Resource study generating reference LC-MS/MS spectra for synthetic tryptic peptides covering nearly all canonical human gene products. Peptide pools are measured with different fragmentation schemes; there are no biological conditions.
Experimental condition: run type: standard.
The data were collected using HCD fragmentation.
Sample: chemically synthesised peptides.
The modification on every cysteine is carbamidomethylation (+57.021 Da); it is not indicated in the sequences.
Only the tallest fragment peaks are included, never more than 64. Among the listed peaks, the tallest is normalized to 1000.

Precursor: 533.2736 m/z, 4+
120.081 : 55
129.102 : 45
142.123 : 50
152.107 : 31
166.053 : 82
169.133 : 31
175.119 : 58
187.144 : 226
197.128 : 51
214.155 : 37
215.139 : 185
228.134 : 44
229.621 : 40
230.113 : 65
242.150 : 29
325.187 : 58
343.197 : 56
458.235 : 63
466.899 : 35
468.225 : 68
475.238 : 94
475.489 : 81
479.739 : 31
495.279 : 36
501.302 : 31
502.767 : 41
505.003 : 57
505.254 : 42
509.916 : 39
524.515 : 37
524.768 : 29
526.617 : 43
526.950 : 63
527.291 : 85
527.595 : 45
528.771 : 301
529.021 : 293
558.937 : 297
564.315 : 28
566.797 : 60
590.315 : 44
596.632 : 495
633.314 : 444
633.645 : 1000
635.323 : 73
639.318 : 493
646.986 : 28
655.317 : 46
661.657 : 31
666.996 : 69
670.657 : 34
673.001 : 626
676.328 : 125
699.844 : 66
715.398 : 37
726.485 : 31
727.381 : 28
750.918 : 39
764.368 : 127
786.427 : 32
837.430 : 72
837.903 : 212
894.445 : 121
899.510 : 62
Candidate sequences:
- LTQLFEEHQARYGVPADR (99%)
PTMs: none; Chemical formula: C94H144N28O29; Precursor mass error: -0.0 ppm; Explained intensity: 59%; Backbone bonds with an ion: 11 of 17
Assigned peaks:
* 120.081 = imm. F
* 175.119 = y_1
* 187.144 = a_2
* 197.128 = b_2-H2O
* 214.155 = QL-CO internal
* 215.139 = b_2
* 229.621 = y_4++
* 230.113 = TQ internal
* 242.150 = QL internal
* 325.187 = b_3-H2O
* 343.197 = b_3
* 458.235 = y_4
* 466.899 = y_12+++
* 479.739 = y_16++++
* 502.767 = y_9++
* 505.003 = y_17++++
* 505.254 = y_17++++ isotope
* 509.916 = y_13+++
* 528.771 = p-H2O++++
* 529.021 = p-NH3++++
* 558.937 = y_14+++
* 566.797 = y_10++
* 596.632 = y_15+++
* 635.323 = y_11++
* 639.318 = y_16+++
* 673.001 = y_17+++
* 699.844 = y_12++
* 764.368 = y_13++
* 837.903 = y_14++
* 894.445 = y_15++